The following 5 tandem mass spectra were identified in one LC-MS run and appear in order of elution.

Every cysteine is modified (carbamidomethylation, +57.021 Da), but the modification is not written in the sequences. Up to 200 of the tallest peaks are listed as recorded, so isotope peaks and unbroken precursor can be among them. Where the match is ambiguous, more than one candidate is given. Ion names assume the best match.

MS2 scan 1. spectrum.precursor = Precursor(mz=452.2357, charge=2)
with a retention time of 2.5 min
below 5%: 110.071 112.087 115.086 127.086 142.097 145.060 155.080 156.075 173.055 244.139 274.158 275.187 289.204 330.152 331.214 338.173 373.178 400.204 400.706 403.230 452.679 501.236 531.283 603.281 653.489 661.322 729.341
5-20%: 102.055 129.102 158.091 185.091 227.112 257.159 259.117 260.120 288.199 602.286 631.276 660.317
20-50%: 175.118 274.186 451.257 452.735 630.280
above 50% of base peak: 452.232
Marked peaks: y(1) = 175.118, y(2) = 274.186, y(3) = 403.230, y(4) = 531.283, y(5) = 660.317, b(2) = 244.139, b(3) = 373.178, b(4) = 501.236, b(5) = 630.280, b(6) = 729.341, y(1)-17 = 158.091, y(2)-17 = 257.159, y(6)-17^2 = 400.204, b(2)-17 = 227.112, a(5) = 602.286, parent^2 = 452.232, imm. E = 102.055, imm. R-17 = 112.087, y(2) 13C = 275.187, y(6)-17^2 13C = 400.706, parent^2 13C = 452.735, y(5) 13C = 661.322
Peptide: SREQEVR
P(correct): 99%
Precursor mass error: -0.2 ppm
Matched intensity: 74%

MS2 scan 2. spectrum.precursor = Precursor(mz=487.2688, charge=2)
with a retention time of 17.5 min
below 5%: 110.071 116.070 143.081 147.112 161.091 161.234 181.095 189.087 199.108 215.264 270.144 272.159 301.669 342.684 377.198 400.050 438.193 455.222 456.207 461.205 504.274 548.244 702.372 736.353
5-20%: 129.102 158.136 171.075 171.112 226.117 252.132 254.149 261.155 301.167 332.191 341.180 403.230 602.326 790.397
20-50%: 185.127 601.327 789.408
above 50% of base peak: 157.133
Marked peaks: y(1) = 147.112, y(2) = 261.155, y(3) = 332.191, y(4) = 403.230, y(5) = 504.274, y(6) = 601.327, y(6)^2 = 301.167, y(7) = 702.372, y(8) = 789.408, b(2) = 185.127, b(3) = 272.159, y(1)-18 = 129.102, y(7)-18^2 = 342.684, b(3)-18 = 254.149, a(2) = 157.133, int AA = 143.081, int ST-28 = 161.091, int ST-18 = 171.075, int TP-28 = 171.112, int TP-18 = 181.095, int ST = 189.087, int TP = 199.108, int PTA-18 = 252.132, int PTA = 270.144, int PTAA = 341.180, int PTAAN = 455.222, a(2) 13C = 158.136, y(6)^2 13C = 301.669, y(6) 13C = 602.326
Peptide: AISTPTAANK
P(correct): 99%
Precursor mass error: -1.0 ppm
Matched intensity: 87%

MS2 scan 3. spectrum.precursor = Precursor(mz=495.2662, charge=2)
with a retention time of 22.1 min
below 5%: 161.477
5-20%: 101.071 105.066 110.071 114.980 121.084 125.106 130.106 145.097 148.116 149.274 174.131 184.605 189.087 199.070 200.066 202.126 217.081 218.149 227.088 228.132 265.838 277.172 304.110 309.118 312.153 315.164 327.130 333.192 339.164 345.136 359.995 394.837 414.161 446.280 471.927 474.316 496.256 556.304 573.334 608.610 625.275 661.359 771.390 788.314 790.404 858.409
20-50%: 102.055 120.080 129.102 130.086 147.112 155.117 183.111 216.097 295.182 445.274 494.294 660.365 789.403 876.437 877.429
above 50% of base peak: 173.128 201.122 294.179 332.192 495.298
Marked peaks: y(1) = 147.112, y(2) = 218.149, y(3) = 332.192, y(4) = 445.274, y(5) = 573.334, y(6) = 660.365, y(7) = 789.403, y(8) = 876.437, b(2) = 201.122, y(1)-18 = 129.102, y(1)-17 = 130.086, y(3)-17 = 315.164, y(5)-17 = 556.304, y(7)-18 = 771.390, b(2)-18 = 183.111, b(3)-18 = 312.153, a(2) = 173.128, int SE-28 = 189.087, int SE-18 = 199.070, int SQ = 216.097, int SE = 217.081, int IN = 228.132, int SES = 304.110, int ESQ-18 = 327.130, int ESQ = 345.136, imm. Q = 101.071, imm. E = 102.055, y(1)-18 13C = 130.106, y(1) 13C = 148.116, a(2) 13C = 174.131, b(2) 13C = 202.126, y(3) 13C = 333.192, y(4) 13C = 446.280, y(7) 13C = 790.404
Peptide: LSESQINAK
P(correct): 99%
Precursor mass error: -1.1 ppm
Matched intensity: 63%

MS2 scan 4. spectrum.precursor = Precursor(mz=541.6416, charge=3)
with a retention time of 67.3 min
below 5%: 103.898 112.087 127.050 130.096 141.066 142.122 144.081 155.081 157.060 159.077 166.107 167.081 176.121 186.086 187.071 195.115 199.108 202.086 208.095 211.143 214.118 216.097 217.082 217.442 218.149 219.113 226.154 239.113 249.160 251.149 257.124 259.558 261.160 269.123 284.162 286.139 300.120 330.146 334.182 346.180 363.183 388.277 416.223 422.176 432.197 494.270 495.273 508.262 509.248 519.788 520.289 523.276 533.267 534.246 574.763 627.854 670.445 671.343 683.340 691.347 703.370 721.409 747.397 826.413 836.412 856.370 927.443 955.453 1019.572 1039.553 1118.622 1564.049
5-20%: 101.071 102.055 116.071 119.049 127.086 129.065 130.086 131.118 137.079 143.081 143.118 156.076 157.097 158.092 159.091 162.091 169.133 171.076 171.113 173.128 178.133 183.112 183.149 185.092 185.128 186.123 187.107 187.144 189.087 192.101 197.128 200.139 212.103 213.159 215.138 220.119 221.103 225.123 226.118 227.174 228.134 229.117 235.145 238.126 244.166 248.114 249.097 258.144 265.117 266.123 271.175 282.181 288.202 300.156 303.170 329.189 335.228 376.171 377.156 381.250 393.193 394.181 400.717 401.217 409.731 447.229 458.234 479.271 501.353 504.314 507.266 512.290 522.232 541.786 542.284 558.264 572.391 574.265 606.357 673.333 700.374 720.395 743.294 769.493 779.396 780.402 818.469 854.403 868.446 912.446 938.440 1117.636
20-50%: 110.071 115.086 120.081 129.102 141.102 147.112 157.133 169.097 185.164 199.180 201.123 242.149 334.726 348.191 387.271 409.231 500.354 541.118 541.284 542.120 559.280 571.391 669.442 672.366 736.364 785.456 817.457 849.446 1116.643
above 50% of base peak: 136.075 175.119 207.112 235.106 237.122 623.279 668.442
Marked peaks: y(1) = 175.119, y(2) = 288.202, y(3) = 387.271, y(4) = 500.354, y(5) = 571.391, y(6) = 668.442, y(6)^2 = 334.726, y(7) = 769.493, y(10) = 1116.643, b(2) = 242.149, b(4) = 507.266, b(6) = 691.347, b(6)^2 = 346.180, b(8) = 955.453, y(1)-17 = 158.092, y(2)-17 = 271.175, b(2)-17 = 225.123, b(8)-17 = 938.440, a(4) = 479.271, int PAI = 282.181, int PAIV = 381.250, int QQH = 394.181, imm. Q = 101.071, imm. H = 110.071, imm. R-17 = 112.087, imm. Y = 136.075, imm. Y 13C = 137.079, y(1) 13C = 176.121, y(6)^2 13C = 335.228, y(3) 13C = 388.277, y(4) 13C = 501.353, y(5) 13C = 572.391, y(6) 13C = 669.442, y(6) 13C2 = 670.445, y(10) 13C = 1117.636
Peptide: IQQHPSYTPAIVLR
P(correct): 99%
Precursor mass error: +5.5 ppm
Matched intensity: 27%

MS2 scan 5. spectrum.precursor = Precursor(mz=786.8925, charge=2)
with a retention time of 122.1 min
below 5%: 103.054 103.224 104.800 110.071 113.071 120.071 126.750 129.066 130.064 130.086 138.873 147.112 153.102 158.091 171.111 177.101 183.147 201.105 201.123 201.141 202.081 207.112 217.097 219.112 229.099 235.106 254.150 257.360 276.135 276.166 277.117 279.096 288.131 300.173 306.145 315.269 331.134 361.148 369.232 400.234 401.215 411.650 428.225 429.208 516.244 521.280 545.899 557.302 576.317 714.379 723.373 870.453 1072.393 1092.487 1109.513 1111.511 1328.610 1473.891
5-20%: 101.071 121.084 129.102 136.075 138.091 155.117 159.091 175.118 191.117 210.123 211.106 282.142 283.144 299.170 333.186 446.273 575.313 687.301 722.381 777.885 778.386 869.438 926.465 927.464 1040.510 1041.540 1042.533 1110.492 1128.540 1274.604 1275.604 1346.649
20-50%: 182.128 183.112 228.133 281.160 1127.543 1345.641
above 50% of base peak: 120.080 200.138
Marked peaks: y(1) = 175.118, y(2) = 276.166, y(3) = 333.186, y(4) = 446.273, y(5) = 575.313, y(6) = 722.381, y(7) = 869.438, y(8) = 926.465, y(9) = 1040.510, y(10) = 1127.543, y(11) = 1274.604, y(12) = 1345.641, b(2) = 228.133, b(3) = 299.170, y(1)-17 = 158.091, y(5)-18 = 557.302, y(12)-17 = 1328.610, b(2)-18 = 210.123, b(2)-17 = 211.106, b(3)-18 = 281.160, b(3)-17 = 282.142, b(4)-18 = 428.225, b(4)-17 = 429.208, b(5)-17 = 516.244, b(7)-17 = 687.301, b(10)-18 = 1109.513, b(10)-17 = 1110.492, a(1) = 101.071, a(2) = 200.138, parent-18^2 = 777.885, int VA = 171.111, int AF-28 = 191.117, int SN = 202.081, int FS-28 = 207.112, int FS-18 = 217.097, int AF = 219.112, int FS = 235.106, int FE = 277.117, int AFS-18 = 288.131, int AFS = 306.145, imm. F = 120.080, imm. F 13C = 121.084, a(2) 13C = 201.141, b(3) 13C = 300.173, y(5) 13C = 576.317, parent-18^2 13C = 778.386, y(8) 13C = 927.464, y(10) 13C = 1128.540, y(11) 13C = 1275.604, y(12) 13C = 1346.649
Peptide: QVAFSNGFFEIGTR
P(correct): 99%
Precursor mass error: -1.8 ppm
Matched intensity: 70%

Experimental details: Proteins were proteolysed with trypsin. Spectra from Q Exactive, fragmentation method HCD.